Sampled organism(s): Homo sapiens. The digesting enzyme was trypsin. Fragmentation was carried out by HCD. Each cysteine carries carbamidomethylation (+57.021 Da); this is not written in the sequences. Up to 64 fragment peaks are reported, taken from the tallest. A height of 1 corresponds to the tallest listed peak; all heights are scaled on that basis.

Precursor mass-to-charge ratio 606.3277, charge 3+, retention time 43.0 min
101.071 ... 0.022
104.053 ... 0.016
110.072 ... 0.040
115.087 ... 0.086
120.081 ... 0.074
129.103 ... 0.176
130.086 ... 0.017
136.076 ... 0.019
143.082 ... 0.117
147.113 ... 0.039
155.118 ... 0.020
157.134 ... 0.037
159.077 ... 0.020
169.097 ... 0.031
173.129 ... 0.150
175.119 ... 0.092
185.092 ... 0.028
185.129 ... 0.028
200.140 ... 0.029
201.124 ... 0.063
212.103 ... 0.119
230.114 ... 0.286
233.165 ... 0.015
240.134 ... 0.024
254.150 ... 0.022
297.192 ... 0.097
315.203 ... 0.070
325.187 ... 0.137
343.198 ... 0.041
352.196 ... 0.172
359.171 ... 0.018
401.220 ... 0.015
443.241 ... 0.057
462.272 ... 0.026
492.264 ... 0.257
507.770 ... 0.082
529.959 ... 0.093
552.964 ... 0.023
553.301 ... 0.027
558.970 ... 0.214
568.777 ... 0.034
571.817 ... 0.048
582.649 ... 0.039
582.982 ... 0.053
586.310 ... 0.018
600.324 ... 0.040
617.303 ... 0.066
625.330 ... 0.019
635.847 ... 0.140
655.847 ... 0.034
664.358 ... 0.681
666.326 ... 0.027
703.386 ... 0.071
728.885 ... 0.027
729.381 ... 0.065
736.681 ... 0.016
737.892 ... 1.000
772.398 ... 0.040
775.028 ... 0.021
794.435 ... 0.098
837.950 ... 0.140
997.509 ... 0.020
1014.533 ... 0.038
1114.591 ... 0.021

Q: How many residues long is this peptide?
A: It has 18 residues.

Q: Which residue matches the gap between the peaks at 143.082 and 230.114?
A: Gap: 87.032 | Match: serine (S) | Residue mass: 87.032

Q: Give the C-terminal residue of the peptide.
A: Arginine, written R.

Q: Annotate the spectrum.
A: a(2) (115.09), immonium F (120.08), b(2) (143.08), internal AS (159.08), internal SI-28 (173.13), y(1) (175.12), internal AK (200.14), internal SI (201.12), b(3)-18 (212.10), b(3) (230.11), internal AKP (297.19), a(4) (315.20), b(4)-18 (325.19), b(4) (343.20), y(6)^2+ (352.20), y(3)-17 (443.24), y(9)^2+ (507.77), y(15)^3+ (529.96), y(16)^3+ (558.97), y(10)^2+ (571.82), y(17)^3+ (582.65), y(17)^3+ 13C (582.98), precursor-18^3+ (600.32), y(12)^2+ (635.85), y(13)-17^2+ (655.85), y(13)^2+ (664.36), y(6) (703.39), y(14)-18^2+ (728.89), y(14)-17^2+ (729.38), y(14)^2+ (737.89), y(15)^2+ (794.44), y(16)^2+ (837.95), y(9)-17 (997.51), y(9) (1014.53), b(12) (1114.59)

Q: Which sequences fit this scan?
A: AASIFGGAKPVDTAARER, probability 99%